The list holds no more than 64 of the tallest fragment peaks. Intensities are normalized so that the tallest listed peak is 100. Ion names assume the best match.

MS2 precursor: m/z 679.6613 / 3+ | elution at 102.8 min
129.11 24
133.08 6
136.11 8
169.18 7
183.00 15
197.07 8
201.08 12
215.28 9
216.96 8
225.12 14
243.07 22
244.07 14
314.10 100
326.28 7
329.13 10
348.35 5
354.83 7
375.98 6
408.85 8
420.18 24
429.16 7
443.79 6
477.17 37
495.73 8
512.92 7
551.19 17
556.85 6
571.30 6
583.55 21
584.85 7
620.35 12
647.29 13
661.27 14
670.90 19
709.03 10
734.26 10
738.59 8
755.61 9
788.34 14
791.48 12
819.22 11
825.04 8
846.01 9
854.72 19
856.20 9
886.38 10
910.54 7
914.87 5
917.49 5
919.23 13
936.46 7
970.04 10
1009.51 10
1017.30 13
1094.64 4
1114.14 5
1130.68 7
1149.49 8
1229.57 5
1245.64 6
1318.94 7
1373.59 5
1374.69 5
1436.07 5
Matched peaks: 183.00 = b2-H2O, 201.08 = b2, 329.13 = b3, 420.18 = y4, 443.79 = b8²⁺, 551.19 = y5, 556.85 = b10-H2O²⁺, 647.29 = y6-NH3, 755.61 = y13²⁺, 819.22 = y14²⁺, 846.01 = y15-H2O²⁺, 854.72 = y15²⁺, 886.38 = b8, 919.23 = y16²⁺, 1017.30 = b9, 1130.68 = b10, 1245.64 = b11, 1373.59 = b12, 1374.69 = b12 iso1
Putative peptide: (ac)-SAQAQMRAMLDQLMGTSR (confidence 99%)
Calculated monoisotopic mass: 2035.9602 Da | Matched intensity: 28% | Bond coverage: 11 of 17 | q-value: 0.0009 | Organism: Mus musculus | Observed mass: 2035.962 Da

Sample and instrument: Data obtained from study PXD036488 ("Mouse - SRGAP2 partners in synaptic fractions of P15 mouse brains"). The sample comes from Mus musculus. Sample conditions: strain: Swiss; material: brain synaptic membrane fraction; time: postnatal day 15; extract: co-immunoprecipitation, on-bead tryptic digest. Protein cleavage by trypsin. Tandem mass spectra were obtained on Orbitrap Fusion by means of HCD fragmentation. MS2 resolution: low (0.5 m/z tolerance).